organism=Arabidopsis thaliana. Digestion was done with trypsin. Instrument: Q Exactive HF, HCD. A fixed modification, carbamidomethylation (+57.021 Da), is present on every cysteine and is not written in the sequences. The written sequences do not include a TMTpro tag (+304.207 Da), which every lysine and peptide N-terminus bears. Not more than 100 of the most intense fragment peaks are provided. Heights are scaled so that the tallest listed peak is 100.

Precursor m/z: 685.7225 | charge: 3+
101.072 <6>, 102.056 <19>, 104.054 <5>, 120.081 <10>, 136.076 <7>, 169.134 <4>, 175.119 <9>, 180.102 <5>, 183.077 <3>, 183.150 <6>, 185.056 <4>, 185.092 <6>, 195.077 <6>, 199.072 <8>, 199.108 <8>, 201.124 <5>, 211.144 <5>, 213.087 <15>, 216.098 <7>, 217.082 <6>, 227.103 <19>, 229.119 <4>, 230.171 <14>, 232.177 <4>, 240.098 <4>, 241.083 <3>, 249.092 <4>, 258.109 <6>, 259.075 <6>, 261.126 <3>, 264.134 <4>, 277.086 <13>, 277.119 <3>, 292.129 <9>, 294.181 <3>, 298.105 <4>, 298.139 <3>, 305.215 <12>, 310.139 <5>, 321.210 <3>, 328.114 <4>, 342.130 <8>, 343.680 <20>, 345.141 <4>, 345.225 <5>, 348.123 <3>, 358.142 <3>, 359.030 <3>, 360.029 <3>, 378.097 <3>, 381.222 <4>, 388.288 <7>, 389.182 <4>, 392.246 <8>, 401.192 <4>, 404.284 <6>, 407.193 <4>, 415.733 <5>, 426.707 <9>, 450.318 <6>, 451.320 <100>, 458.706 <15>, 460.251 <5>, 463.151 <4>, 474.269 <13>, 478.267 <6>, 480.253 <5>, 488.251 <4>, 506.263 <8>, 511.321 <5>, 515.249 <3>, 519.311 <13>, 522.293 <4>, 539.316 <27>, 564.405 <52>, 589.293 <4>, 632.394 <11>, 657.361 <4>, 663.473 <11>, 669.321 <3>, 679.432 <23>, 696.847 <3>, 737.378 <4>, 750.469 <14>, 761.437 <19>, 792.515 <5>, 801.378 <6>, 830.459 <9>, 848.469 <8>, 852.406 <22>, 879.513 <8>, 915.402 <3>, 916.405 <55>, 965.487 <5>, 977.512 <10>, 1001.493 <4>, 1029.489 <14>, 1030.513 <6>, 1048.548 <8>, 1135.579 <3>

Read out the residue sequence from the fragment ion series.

For the precursor at m/z 685.7225 in charge state 3+, the neutral mass is 2054.146 Da.

In the y series, reading runs from the C-terminus and begins at water plus a proton (19.018):
y1 451.320: +432.302 = K(+304.21)
y2 564.405: +113.085 = L/I
y3 663.473: +99.068 = V
y4 792.515: +129.042 = E
From the last y ion up to MH+: 1262.64 = residues left unassigned

b ladder, read from the N-terminal end, beginning with a proton (1.007):
b1 404.284: +403.277 = V with the terminal +304.21
b2 519.311: +115.027 = D
b3 632.394: +113.083 = L/I
b4 761.437: +129.043 = E
b5 848.469: +87.032 = S
b6 977.512: +129.043 = E
b7 1048.548: +71.036 = A
b8 1135.579: +87.031 = S

Between the cleavages of b 1135.579 and y 792.515, by the precursor mass: 128.07 = Q

Sequence matched: VDLESEASQEVLK (theoretical mass 2054.139 Da). The ladders do not distinguish L from I.

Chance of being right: 0.99
Explained peaks: 101.072 imm. Q, 102.056 imm. E, 305.215 tag ion, 345.141 internal-SQE, 404.284 b1, 451.320 y1, 519.311 b2, 564.405 y2, 632.394 b3, 663.473 y3, 761.437 b4, 792.515 y4, 830.459 b5-H2O, 848.469 b5, 977.512 b6, 1048.548 b7, 1135.579 b8
Likely co-fragmented peptide: SFM[+15.9949]DDLM[+15.9949]EADIK (3+, m/z 685.68): 539.316 b2, 679.432 y3, 750.469 y4, 801.378 b4, 879.513 y5, 916.405 b5, 1029.489 b6